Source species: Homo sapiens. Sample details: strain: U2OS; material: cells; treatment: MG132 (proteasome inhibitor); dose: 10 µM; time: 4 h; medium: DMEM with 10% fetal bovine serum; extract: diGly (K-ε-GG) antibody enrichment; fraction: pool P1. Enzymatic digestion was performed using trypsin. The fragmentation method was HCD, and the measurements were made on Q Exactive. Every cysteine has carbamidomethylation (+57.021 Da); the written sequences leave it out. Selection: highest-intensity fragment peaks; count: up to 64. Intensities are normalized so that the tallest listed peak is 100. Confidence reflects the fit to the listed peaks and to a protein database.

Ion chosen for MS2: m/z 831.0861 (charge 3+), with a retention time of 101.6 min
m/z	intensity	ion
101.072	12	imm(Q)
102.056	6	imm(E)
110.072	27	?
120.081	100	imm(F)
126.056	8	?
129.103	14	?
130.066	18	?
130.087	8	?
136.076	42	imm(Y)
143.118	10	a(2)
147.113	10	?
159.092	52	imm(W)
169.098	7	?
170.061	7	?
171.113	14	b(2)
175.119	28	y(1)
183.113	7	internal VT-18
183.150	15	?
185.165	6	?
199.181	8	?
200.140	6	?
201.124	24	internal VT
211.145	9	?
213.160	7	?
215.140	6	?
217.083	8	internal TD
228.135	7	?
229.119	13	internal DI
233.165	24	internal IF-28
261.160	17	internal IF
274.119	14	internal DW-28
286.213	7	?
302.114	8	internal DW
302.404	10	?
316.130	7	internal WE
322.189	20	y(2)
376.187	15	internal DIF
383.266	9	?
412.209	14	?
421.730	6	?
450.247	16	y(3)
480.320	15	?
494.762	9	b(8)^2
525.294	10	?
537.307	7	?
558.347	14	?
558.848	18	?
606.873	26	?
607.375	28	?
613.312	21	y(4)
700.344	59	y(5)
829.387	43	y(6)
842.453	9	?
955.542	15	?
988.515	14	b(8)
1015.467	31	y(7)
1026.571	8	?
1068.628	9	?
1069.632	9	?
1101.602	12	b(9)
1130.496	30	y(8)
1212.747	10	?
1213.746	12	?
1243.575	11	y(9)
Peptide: LGIK(gg)M(ox)VTDIFLDWESYQFR
Reliability: very strong, 99%
Other possibilities: none in contention
Calculated mass: 2490.2253 Da; Precursor error: +4.5 ppm; Share of listed intensity explained: 63%; Source protein: Small subunit processome component 20 homolog (UTP20, O75691); Residues: 1154-1172; Protein's organism: Homo sapiens; Neutral mass: 2490.236 Da; Order not shown by the fragments: L1-G2, I3-D8